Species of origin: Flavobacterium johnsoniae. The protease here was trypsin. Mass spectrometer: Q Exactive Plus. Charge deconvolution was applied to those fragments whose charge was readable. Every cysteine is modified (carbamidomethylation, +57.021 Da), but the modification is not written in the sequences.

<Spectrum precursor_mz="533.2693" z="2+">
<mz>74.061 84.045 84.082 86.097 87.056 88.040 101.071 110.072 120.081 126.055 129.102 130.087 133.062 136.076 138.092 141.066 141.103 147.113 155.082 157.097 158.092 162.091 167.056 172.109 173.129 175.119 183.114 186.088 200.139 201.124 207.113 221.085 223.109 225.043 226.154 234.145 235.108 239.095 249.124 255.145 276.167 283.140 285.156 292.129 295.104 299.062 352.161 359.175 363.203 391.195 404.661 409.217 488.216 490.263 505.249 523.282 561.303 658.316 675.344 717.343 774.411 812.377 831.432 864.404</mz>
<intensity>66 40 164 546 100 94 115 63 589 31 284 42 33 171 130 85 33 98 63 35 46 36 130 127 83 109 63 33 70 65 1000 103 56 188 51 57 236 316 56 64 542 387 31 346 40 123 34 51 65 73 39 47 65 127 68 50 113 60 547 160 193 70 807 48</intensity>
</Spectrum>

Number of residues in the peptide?
Residues: 10.

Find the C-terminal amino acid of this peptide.
Arginine, R.

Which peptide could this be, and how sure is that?
SFGVNAVDTR [very strong]

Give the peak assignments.
74.061 immonium T; 87.056 immonium N; 88.040 immonium D; 120.081 immonium F; 129.102 int(GV-CO); 157.097 int(GV); 158.092 y1-NH3; 175.119 y1; 186.088 int(NA); 207.113 a2; 235.108 b2; 276.167 y2; 285.156 int(VNA); 292.129 b3; 363.203 a4; 391.195 b4; 488.216 b5-NH3; 490.263 y4; 505.249 b5; 561.303 y5; 658.316 b7-NH3; 675.344 b7; 774.411 y7; 831.432 y8